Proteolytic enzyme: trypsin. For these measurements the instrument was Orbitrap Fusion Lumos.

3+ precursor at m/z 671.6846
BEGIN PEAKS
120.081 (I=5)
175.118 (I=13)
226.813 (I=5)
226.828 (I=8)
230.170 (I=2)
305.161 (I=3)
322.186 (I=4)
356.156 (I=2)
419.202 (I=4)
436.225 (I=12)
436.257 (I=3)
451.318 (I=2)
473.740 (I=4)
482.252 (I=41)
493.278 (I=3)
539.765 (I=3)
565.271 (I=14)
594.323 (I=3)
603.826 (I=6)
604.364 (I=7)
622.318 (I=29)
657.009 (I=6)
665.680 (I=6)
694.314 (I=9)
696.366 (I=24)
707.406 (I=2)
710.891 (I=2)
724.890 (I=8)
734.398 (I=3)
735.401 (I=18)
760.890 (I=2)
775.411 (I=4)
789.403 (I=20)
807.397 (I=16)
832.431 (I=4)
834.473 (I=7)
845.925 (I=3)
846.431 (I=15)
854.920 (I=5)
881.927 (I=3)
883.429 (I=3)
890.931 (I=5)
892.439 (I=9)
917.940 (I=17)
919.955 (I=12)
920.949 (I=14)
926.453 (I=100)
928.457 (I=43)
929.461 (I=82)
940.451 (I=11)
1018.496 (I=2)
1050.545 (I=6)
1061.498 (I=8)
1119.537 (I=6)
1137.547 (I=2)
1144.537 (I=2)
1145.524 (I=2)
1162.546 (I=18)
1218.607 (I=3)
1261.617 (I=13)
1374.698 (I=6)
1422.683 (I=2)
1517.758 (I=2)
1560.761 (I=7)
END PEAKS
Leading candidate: [TMTpro]-MGEIVTDRLEENFR
Reliability: firm
Calculated mass: 2012.0322 Da | Precursor error: -0.1 ppm | Explained intensity: 46% | Bonds covered: 13 of 13 | Order taken from the database: none
Labelled peaks: 482.252 = y7²⁺ | 622.318 = b3 | 696.366 = y11²⁺ | 789.403 = b11²⁺ | 735.401 = b4 | 1162.546 = y9-NH3 | 807.397 = y6 | 846.431 = b12²⁺ | 565.271 = y4 | 175.118 = y1 | 1261.617 = y10-NH3 | 436.225 = y3 | 694.314 = y5 | 1061.498 = y8-NH3 | 724.890 = b10²⁺ | 834.473 = b5 | 665.680 = prec-H2O³⁺ | 603.826 = b8²⁺ | 1374.698 = y11-NH3 | 1050.545 = b7 | 120.081 = imm. F | 419.202 = y3-NH3 | 322.186 = y2 | 473.740 = y7-NH3²⁺ | 436.257 = b1 | 305.161 = y2-NH3 | 493.278 = b2 | 594.323 = a3 | 539.765 = y8²⁺ | 707.406 = a4 | 760.890 = y12²⁺